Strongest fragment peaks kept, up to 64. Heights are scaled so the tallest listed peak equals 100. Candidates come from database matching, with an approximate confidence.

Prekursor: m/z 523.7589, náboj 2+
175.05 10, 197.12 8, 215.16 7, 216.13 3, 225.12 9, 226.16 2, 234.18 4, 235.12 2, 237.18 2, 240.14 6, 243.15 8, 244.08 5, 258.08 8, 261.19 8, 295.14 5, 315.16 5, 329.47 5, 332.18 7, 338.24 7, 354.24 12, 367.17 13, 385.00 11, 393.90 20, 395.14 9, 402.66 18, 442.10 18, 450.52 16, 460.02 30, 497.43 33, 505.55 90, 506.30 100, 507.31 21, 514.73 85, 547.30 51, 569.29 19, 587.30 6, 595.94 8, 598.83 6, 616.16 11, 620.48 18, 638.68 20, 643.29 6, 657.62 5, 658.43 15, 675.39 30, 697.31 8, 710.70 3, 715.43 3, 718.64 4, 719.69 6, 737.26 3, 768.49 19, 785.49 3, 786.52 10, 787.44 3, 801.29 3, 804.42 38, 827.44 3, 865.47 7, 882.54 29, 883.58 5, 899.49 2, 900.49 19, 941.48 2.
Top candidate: EIEQSKANQ (99%)
Chemical formula: C42H71N13O18 | Precursor mass error: -0.7 ppm | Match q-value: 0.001 | Protein: Large ribosomal subunit protein uL29 (rpmC, P66172) | Taxon: Staphylococcus aureus | Measured neutral mass: 1045.503 Da | Residues the ladder does not order: E1-I2
Assignments:
- 215.16: a2
- 225.12: b2-H2O
- 243.15: b2
- 261.19: y2
- 315.16: y3-NH3
- 332.18: y3
- 338.24: y6²⁺
- 354.24: b3-H2O
- 393.90: b7²⁺ or y7-H2O²⁺
- 402.66: y7²⁺
- 514.73: precursor-H2O²⁺
- 547.30: y5
- 569.29: b5-H2O
- 587.30: b5
- 658.43: y6-NH3
- 675.39: y6
- 697.31: b6-H2O
- 715.43: b6
- 768.49: b7-H2O
- 786.52: b7
- 804.42: y7
- 882.54: b8-H2O
- 899.49: y8-H2O
- 900.49: b8

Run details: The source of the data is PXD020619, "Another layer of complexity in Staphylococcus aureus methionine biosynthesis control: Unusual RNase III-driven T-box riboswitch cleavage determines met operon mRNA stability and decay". Species sampled: Staphylococcus aureus subsp. aureus str. Newman. Sample conditions: strain: Newman; material: cells; medium: chemically defined medium without methionine; treatment: methionine addition after methionine deprivation; dose: 10 mM methionine. Cleaved with trypsin. Fragment m/z values are accurate only to about 0.5.